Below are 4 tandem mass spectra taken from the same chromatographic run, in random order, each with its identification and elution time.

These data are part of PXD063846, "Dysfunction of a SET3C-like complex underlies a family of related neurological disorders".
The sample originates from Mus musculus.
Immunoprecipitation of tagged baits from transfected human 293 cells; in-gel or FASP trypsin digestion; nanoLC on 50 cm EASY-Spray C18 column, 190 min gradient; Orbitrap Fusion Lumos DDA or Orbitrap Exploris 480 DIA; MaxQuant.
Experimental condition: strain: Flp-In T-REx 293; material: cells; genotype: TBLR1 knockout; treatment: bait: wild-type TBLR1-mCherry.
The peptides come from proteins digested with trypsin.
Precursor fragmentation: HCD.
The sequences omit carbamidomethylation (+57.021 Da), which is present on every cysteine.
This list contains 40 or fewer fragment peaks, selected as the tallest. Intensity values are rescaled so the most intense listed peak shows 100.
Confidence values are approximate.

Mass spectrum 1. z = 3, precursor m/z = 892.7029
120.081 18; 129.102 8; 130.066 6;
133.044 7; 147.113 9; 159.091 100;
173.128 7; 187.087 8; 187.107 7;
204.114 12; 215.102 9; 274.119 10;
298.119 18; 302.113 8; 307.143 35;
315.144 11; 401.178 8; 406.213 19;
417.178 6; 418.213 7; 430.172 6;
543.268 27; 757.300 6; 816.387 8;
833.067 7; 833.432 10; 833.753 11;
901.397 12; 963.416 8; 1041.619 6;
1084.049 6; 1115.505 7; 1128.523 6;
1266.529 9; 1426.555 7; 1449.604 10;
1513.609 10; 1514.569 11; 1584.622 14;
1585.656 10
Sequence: VDWQSNNTFASCSTDM(+15.99)CIHVCK - secure
Fragment assignments:
120.081  imm F
129.102  y1-H2O
133.044  imm C(cam)
147.113  y1
159.091  imm W
187.107  a2
215.102  b2
274.119  internal-DW-CO
302.113  internal-DW
307.143  y2
315.144  internal-WQ
401.178  b3
406.213  y3
430.172  internal-DWQ
543.268  y4
757.300  y12++
816.387  y6
963.416  y7
1266.529  y10
1426.555  y11
1513.609  y12
1584.622  y13
RT: 80.3 min

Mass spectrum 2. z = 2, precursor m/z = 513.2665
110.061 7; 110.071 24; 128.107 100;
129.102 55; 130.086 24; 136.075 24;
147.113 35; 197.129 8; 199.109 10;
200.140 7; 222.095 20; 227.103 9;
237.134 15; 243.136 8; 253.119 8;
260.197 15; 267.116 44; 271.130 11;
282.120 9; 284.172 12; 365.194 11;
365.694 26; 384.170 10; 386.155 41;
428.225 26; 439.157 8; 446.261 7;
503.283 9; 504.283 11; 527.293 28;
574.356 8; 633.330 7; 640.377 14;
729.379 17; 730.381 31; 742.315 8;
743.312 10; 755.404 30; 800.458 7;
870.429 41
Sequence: (+42.01)-IDDIVSGHK - probable
Fragment assignments:
110.071  imm H
128.107  a1
129.102  y1-H2O
130.086  y1-NH3
147.113  y1
243.136  a2
253.119  b2-H2O
271.130  b2
282.120  internal-SGH
284.172  y2
386.155  b3
428.225  y4
527.293  y5
640.377  y6
755.404  y7
870.429  y8
RT: 66.1 min

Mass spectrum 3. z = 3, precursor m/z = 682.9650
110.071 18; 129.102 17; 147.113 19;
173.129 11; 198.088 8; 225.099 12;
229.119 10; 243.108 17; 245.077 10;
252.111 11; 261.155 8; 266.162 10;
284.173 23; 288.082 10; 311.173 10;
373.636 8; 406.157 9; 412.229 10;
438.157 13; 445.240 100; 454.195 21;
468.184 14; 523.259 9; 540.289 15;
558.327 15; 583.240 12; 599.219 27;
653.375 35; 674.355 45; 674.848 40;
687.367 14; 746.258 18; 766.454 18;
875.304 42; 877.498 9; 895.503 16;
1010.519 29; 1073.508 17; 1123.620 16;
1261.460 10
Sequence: NHTDMM(+15.99)EVDGDVEIPSNK - probable; else NHTDM(+15.99)MEVDGDVEIPSNK - outside chance
Same sequence; the site is what is uncertain.
Fragment assignments, taking the likeliest candidate:
110.071  imm H
129.102  y1-H2O
147.113  y1
229.119  internal-EV
252.111  b2
261.155  y2
288.082  internal-DGD
373.636  b6++
438.157  b7++
445.240  y4
468.184  b4
558.327  y5
599.219  b5
687.367  y6
746.258  b6
875.304  b7
1073.508  y10
1261.460  b11
RT: 68.5 min

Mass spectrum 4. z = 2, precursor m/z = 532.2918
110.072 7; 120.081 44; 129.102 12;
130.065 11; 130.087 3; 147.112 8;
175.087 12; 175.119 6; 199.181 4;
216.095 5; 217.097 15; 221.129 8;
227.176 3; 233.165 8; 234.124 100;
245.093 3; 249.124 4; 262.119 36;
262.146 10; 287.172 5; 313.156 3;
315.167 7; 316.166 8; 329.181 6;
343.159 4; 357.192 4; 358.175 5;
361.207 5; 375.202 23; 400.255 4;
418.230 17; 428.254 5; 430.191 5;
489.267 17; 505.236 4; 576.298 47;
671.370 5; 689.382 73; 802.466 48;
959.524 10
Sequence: NFILSAGVDK - secure
Fragment assignments:
120.081  imm F
129.102  y1-H2O
130.087  y1-NH3
147.112  y1
199.181  internal-IL-CO
227.176  internal-IL
234.124  a2
245.093  b2-NH3
262.119  b2
315.167  internal-SAGV
329.181  internal-LSAG
343.159  internal-AGVD
357.192  b3-H2O
358.175  b3-NH3
361.207  y3
375.202  b3
418.230  y4
489.267  y5
576.298  y6
671.370  y7-H2O
689.382  y7
802.466  y8
RT: 79.6 min